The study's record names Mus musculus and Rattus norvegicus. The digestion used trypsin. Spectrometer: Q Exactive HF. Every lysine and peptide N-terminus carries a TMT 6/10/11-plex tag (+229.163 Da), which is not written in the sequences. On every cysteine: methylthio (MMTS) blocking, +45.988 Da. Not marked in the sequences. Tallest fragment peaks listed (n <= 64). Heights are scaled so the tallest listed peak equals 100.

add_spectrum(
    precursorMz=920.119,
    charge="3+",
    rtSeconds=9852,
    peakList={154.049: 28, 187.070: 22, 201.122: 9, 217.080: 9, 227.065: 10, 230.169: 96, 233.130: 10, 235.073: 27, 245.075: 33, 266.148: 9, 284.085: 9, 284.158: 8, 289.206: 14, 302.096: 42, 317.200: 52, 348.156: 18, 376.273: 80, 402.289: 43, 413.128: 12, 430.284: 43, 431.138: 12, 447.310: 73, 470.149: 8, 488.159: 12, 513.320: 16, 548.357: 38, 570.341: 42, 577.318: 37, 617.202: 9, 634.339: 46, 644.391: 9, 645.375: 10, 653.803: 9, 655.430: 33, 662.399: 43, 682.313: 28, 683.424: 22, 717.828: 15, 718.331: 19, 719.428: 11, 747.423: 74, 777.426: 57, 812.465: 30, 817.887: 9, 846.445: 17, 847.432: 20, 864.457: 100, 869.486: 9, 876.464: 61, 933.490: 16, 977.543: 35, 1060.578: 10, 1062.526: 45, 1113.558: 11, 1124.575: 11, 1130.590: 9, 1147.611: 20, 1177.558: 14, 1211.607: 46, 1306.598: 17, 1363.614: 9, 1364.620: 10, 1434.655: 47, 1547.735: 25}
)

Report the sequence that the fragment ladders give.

Precursor m/z 920.119 at 3+ works out to 2757.335 Da neutral mass.

The y series is read from the C-terminus and starts from water plus a proton (19.018):
y1 376.273: +357.255 = K(+229.16)
y2 447.310: +71.037 = A
y3 548.357: +101.047 = T
y4 662.399: +114.042 = N
y5 777.426: +115.027 = D
y6 864.457: +87.031 = S
y7 977.543: +113.086 = L/I
y8 1124.575: +147.032 = M(+15.99)
y9 1211.607: +87.032 = S
Subtract the last y ion from the whole peptide (MH+): 1546.74 = a gap, left open

The b-ion series, read from the N-terminus, with a start of 1.007 (one proton):
b1 317.200: +316.193 = S with the terminal +229.16
b2 430.284: +113.084 = L/I
b3 577.318: +147.034 = M(+15.99)
b4 634.339: +57.021 = G
b5 747.423: +113.084 = L/I
b6 876.464: +129.041 = E
b7 933.490: +57.026 = G
b8 1062.526: +129.036 = E
b9 1177.558: +115.032 = D
b10 1306.598: +129.040 = E
b11 1363.614: +57.016 = G
b12 1434.655: +71.041 = A
b13 1547.735: +113.080 = L/I

SIM(ox)GLEGEDEGAISM(ox)LSDNTAK matches; calculated mass 2757.345 Da. Telling L from I takes more than these masses.

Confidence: 99%
Fragment ions: 187.070 is int(EG); 201.122 is int(IS); 217.080 is int(ED-CO); 227.065 is int(ED-H2O); 230.169 is intact tag; 235.073 is int(SM(ox)); 245.075 is int(ED); 284.085 is int(GED-H2O); 289.206 is a1; 302.096 is int(GED); 317.200 is b1; 348.156 is int(ISM(ox)); 376.273 is y1; 402.289 is a2; 430.284 is b2; 431.138 is int(EGED); 447.310 is y2; 513.320 is b3-CH4SO; 548.357 is y3; 570.341 is b4-CH4SO; 577.318 is b3; 634.339 is b4; 644.391 is y4-H2O; 645.375 is y4-NH3; 662.399 is y4; 683.424 is b5-CH4SO; 719.428 is a5; 747.423 is b5; 777.426 is y5; 812.465 is b6-CH4SO; 846.445 is y6-H2O; 847.432 is y6-NH3; 864.457 is y6; 869.486 is b7-CH4SO; 876.464 is b6; 933.490 is b7; 977.543 is y7; 1060.578 is y8-CH4SO; 1062.526 is b8; 1113.558 is b9-CH4SO; 1124.575 is y8; 1147.611 is y9-CH4SO; 1177.558 is b9; 1211.607 is y9; 1306.598 is b10; 1363.614 is b11; 1364.620 is b11 13C; 1434.655 is b12; 1547.735 is b13